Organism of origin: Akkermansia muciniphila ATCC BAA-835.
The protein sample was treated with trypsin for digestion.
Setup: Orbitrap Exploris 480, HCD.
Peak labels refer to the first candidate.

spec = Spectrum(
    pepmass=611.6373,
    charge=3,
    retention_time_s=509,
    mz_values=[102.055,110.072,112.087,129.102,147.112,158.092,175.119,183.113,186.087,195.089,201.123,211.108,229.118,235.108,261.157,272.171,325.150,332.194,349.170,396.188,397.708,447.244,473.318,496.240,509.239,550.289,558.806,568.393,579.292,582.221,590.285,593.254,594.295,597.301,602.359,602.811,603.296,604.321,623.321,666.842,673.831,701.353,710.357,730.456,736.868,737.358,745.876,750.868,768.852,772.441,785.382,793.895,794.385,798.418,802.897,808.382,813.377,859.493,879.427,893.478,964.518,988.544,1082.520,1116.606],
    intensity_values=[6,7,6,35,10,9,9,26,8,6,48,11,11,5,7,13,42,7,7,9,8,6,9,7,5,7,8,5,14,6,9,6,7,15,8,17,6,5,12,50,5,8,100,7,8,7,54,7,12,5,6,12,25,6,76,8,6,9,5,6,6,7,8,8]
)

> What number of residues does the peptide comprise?
16 amino acid residues.

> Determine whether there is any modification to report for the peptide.
No, there is none to report.

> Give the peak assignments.
y1 +K = 147.11, y4 +ARV = 473.32, y5 +E = 602.36, y6 +K = 730.46, y7 +E = 859.49, y8 +E = 988.54, y9 +Q = 1116.61, y9^2 = 558.81, y10^2 +E = 623.32, y11^2 +S = 666.84, y12^2 +S = 710.36, y13^2 +A = 745.88, y14^2 +N = 802.90, b2 +EV = 229.12, y1-H2O = 129.10, y9-NH3^2 = 550.29, y12-H2O^2 = 701.35, y13-H2O^2 = 736.87, y13-NH3^2 = 737.36, y14-H2O^2 = 793.90, y14-NH3^2 = 794.39, b2-H2O = 211.11, b3-H2O = 325.15, b4-H2O = 396.19, a1 = 102.06, a2 = 201.12, int NA-CO = 158.09, int NA = 186.09, immonium R-NH3 = 112.09

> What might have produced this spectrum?
EVNASSEQEEKEARVK
Confidence: very strong, 99%

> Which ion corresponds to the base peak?
What appears at m/z 710.357 is y12^2, namely the last 12 residues (SSEQEEKEARVK), charge 2+.

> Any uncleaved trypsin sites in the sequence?
Yes; the enzyme missed 2, after K11 and R14.